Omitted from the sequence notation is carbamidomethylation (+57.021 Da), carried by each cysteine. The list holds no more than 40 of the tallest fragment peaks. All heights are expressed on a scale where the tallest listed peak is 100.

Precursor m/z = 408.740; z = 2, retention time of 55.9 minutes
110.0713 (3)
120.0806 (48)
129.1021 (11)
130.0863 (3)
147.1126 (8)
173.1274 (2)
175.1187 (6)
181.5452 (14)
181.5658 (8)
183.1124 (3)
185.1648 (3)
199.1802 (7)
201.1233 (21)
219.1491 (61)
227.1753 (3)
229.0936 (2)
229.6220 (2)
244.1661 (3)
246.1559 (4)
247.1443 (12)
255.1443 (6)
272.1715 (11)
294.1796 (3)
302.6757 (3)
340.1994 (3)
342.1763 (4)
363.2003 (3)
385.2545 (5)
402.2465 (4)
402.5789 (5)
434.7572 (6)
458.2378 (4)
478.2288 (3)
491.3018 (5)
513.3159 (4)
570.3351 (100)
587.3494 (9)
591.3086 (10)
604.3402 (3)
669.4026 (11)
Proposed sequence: FVGQIPR (0.99)
Calculated monoisotopic mass: 815.4654 Da
Matched intensity: 62%
Backbone bonds with an ion: 6 of 6
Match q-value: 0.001
Order not fixed by the main ion series: none
Fragment assignments: 570.3351 -> y5; 219.1491 -> a2; 120.0806 -> immonium F; 247.1443 -> b2; 669.4026 -> y6; 272.1715 -> y2; 255.1443 -> y2-NH3; 175.1187 -> y1; 385.2545 -> y3; 513.3159 -> y4

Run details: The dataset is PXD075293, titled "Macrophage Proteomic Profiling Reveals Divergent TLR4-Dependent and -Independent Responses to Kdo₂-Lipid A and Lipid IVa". Sample from Mus musculus. Experimental condition: strain: immortalized bone-marrow-derived macrophages (iBMDM); material: cells; genotype: wild type; treatment: Pam3CSK4 priming then transfected Kdo2-lipid A (double stimulation); time: 6 h priming then 24 h transfection. Peptides were generated by digestion with trypsin. Acquisition: HCD on LTQ Orbitrap Elite.